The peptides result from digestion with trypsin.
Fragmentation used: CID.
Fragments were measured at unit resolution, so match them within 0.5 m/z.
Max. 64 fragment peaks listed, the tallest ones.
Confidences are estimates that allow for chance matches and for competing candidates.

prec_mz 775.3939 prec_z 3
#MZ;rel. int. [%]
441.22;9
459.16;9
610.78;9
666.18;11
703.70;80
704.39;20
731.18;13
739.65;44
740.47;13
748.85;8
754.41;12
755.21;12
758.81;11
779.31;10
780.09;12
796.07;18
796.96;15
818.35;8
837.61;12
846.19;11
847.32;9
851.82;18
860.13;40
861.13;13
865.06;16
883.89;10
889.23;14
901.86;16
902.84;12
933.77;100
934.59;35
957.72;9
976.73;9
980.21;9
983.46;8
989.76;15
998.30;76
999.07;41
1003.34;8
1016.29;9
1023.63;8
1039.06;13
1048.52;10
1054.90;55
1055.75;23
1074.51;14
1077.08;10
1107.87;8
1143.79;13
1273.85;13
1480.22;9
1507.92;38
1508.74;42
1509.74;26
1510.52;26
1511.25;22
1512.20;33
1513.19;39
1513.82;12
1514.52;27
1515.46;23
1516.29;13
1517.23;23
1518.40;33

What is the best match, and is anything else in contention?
{"TDLEM(+15.99)QIEQLNEELAYLKK": "secure"}

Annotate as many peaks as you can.
441.22 (b4-H2O); 459.16 (b4); 610.78 (y10 2+); 703.70 (y17 3+); 731.18 (b12 2+ or y12-NH3 2+); 739.65 (y12 2+); 796.07 (y13 2+); 851.82 (b14 2+); 860.13 (y14 2+); 933.77 (y15 2+); 998.30 (y16 2+); 1054.90 (y17 2+)

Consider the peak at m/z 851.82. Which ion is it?
The peak at m/z 851.82 is assigned to b14 2+, which represents the first 14 residues (TDLEMQIEQLNEEL), charge 2+.

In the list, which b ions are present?
b4 and b14.